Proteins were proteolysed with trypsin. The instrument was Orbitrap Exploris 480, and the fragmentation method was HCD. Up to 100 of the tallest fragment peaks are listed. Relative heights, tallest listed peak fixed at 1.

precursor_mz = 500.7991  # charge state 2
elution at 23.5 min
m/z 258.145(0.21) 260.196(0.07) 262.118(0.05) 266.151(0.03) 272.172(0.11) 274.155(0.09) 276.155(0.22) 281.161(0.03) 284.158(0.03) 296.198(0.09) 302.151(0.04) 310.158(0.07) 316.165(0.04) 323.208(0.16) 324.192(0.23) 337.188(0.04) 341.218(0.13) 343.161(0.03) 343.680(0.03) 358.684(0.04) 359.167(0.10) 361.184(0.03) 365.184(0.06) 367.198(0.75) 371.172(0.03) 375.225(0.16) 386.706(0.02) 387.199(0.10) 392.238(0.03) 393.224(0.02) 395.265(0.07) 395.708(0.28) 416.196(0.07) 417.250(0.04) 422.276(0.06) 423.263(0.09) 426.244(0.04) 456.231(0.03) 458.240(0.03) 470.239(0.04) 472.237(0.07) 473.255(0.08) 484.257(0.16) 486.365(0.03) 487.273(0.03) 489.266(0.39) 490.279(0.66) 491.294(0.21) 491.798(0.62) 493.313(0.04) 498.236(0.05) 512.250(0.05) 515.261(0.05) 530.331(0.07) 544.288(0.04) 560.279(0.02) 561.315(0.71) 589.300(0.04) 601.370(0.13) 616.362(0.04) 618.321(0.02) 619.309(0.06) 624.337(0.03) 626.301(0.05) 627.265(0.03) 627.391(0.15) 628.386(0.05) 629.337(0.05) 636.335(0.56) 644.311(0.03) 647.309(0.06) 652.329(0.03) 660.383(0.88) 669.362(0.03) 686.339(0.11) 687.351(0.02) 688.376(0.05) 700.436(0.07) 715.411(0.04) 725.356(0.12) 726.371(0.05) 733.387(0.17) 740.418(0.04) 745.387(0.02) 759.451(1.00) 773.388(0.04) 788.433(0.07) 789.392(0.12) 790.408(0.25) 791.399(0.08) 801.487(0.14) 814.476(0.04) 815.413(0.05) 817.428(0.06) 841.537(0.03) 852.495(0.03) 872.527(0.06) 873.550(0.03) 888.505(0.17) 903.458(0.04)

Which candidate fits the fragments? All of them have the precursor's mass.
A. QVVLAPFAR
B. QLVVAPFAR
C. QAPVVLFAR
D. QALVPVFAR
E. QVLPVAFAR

B, namely QLVVAPFAR. Matched fragment ions of the b and y series: 5 for A, 8 for B, 3 for C, 3 for D and 4 for E.

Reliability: 99%
Labelled peaks:
* 281.16 = y5++
* 316.17 = internal APF
* 323.21 = b3-H2O
* 324.19 = b3-NH3
* 341.22 = b3
* 393.22 = y3
* 422.28 = b4-H2O
* 423.26 = b4-NH3
* 473.26 = y4-NH3
* 490.28 = y4
* 491.80 = precursor-H2O++
* 493.31 = b5-H2O
* 544.29 = y5-NH3
* 561.32 = y5
* 660.38 = y6
* 759.45 = y7
* 872.53 = y8